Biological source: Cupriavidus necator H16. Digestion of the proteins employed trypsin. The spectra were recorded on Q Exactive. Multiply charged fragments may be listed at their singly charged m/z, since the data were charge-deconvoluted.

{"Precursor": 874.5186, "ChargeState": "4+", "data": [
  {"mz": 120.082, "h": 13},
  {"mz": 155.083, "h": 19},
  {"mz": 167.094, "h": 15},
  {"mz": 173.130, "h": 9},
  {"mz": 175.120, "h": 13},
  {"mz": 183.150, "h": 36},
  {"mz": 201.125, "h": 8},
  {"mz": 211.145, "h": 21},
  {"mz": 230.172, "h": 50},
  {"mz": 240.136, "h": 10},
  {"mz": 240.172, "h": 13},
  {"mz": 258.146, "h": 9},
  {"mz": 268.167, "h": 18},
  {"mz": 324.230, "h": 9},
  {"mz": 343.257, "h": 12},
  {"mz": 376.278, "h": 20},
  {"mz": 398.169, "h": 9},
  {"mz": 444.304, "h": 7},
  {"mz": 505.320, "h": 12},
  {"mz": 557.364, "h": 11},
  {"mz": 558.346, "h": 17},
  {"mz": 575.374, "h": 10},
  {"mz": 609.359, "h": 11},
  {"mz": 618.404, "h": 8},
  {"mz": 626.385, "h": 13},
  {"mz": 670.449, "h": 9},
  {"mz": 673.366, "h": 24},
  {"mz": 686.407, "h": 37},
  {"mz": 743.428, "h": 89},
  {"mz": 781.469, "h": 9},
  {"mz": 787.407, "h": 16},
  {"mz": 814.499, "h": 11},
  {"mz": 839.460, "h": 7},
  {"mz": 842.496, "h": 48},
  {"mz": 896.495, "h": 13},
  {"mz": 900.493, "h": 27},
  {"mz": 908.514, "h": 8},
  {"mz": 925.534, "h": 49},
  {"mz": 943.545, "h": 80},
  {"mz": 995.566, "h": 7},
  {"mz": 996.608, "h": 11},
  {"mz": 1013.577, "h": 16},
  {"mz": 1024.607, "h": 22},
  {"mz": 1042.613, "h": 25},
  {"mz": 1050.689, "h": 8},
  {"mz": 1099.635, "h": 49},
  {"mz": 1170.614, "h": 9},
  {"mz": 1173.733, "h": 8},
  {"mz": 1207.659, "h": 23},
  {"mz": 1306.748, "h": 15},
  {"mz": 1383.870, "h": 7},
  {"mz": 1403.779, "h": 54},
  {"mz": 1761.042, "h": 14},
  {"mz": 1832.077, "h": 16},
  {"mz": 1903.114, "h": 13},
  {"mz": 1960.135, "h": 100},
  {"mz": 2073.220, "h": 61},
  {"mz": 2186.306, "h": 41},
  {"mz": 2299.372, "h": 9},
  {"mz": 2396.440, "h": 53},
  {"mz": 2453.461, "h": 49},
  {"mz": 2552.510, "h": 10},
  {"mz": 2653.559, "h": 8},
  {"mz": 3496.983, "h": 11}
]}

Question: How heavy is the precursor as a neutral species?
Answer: 3494.045 Da, obtained as 4 × (m/z − 1.00728).

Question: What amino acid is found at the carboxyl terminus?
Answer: Arginine (R).

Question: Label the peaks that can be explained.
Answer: {"175.120": "y1", "673.366": "y6", "787.407": "y7", "900.493": "y8", "1013.577": "y9", "1207.659": "y10", "1403.779": "y12", "1761.042": "y13", "1832.077": "y14", "1903.114": "y15", "1960.135": "y16", "2073.220": "y17", "2186.306": "y18", "2299.372": "y19", "2396.440": "y20", "2453.461": "y21", "2653.559": "y23", "343.257": "b1", "444.304": "b2", "558.346": "b4", "686.407": "b5", "743.428": "b6", "842.496": "b7", "943.545": "b8", "1042.613": "b9", "1099.635": "b10", "995.566": "y9-H2O", "925.534": "b8-H2O", "1024.607": "b9-H2O", "814.499": "a7", "155.083": "int(GP)", "173.130": "int(VT-CO)", "183.150": "int(PI-CO)", "201.125": "int(VT)", "211.145": "int(PI)", "240.136": "int(GVT-H2O)", "258.146": "int(GVT)", "268.167": "int(GPI)", "324.230": "int(PIL)", "557.364": "int(GAAK[TMT6plex])", "230.172": "cleaved tag"}

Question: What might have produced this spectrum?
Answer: [TMT6plex]-ITGGQGVTVGPILLGAAK[TMT6plex]PVH[Carbamidomethyl]ILNPQATTR
Reliability: probable

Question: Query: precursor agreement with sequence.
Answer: The theoretical value, m/z 874.5198, yields a relative error of -1.4 ppm.

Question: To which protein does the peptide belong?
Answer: Malic enzyme (NADP) (maeB, Q0KCX7), residues 727 to 756.

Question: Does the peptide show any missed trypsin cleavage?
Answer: Zero.